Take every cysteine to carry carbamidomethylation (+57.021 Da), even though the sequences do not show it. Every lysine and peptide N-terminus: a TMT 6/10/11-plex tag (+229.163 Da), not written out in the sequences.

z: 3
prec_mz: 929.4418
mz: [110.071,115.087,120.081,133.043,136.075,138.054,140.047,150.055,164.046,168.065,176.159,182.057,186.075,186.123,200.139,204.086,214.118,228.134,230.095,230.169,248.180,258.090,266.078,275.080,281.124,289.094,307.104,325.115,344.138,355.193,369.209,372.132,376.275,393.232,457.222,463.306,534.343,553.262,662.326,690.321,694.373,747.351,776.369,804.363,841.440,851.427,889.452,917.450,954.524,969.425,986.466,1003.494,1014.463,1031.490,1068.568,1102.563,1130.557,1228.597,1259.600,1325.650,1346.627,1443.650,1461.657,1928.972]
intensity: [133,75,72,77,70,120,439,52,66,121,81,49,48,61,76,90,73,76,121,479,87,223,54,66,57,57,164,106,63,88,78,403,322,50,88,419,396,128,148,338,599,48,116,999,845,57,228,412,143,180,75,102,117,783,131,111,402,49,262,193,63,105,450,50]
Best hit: YCHNINVESDPCNIFCASK
Certainty: 99%
Formula: C113[13C]8H186N30[15N]2O37S3 | Precursor error: +0.3 ppm | Share of listed intensity explained: 80% | Protein: Uncharacterized protein (NEMVEDRAFT_v1g246919, A7SRE2) | Position in protein: 175-193 | Species: Nematostella vectensis | Neutral mass: 2785.304 Da | Order not shown by the fragments: none
Explained peaks:
| m/z | ion |
|---|---|
| 110.071 | imm H |
| 120.081 | imm F |
| 133.043 | imm C(cam) |
| 136.075 | imm Y |
| 186.123 | int NV-28 |
| 200.139 | int NI-28 |
| 214.118 | int NV |
| 228.134 | int NI |
| 230.095 | int PC-28 |
| 230.169 | tag ion |
| 258.090 | int PC |
| 275.080 | int CN |
| 372.132 | int PCN |
| 376.275 | y1 |
| 393.232 | b1 |
| 463.306 | y2 |
| 534.343 | y3 |
| 553.262 | b2 |
| 662.326 | a3 |
| 690.321 | b3 |
| 694.373 | y4 |
| 776.369 | a4 |
| 804.363 | b4 |
| 841.440 | y5 |
| 889.452 | a5 |
| 917.450 | b5 |
| 954.524 | y6 |
| 1003.494 | a6 |
| 1014.463 | b6-17 |
| 1031.490 | b6 |
| 1068.568 | y7 |
| 1102.563 | a7 |
| 1130.557 | b7 |
| 1228.597 | y8 |
| 1259.600 | b8 |
| 1325.650 | y9 |
| 1346.627 | b9 |
| 1443.650 | b10-18 |
| 1461.657 | b10 |

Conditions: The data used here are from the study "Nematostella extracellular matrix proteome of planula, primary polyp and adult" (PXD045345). The biological source of the sample is Nematostella vectensis. Recorded for this sample: material: decellularized mesoglea (extracellular matrix). Digestion protease: trypsin. MS instrument: Q Exactive.